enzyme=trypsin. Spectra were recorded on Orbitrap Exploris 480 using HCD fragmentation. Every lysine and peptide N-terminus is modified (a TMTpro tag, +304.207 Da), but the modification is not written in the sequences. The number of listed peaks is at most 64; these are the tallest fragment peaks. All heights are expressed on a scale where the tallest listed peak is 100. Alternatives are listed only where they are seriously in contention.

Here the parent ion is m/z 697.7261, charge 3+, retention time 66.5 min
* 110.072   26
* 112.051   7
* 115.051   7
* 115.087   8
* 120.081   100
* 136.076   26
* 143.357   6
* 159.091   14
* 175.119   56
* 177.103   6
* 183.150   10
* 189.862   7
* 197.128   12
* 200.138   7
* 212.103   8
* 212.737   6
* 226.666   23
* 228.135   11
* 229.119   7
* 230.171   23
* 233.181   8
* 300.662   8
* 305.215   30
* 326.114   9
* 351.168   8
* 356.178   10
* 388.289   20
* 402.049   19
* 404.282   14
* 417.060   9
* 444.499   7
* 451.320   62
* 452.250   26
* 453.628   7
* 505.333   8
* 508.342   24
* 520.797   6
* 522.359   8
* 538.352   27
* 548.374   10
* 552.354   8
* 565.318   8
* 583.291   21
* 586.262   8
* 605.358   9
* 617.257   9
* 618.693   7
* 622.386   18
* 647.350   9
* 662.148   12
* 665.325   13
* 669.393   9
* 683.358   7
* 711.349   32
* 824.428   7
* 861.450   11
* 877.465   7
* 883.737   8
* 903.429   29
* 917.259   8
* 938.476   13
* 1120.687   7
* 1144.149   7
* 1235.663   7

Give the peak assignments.
y1 +K	451.320
y2 +G	508.342
y3 +N	622.386
b1 +M(ox)	452.250
b2 +M	583.291
b3 +Q	711.349
b4 +I	824.428
b5 +N	938.476
y3-NH3	605.358
b3-CH4SO	647.350
a3	683.358
F immonium	120.081
intact tag	305.215

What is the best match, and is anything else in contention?
* M(ox)MQINLTGFLNGK - 95%

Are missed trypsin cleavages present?
Missed cleavages: none.

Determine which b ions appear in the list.
b1, b2, b3, b4 and b5.

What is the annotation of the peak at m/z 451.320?
m/z: 451.320 | Ion: y1 | Description: the last residue (K), charge 1+

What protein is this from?
Serine/arginine repetitive matrix protein 1 (SRRM1, Q8IYB3), residues 84 to 96.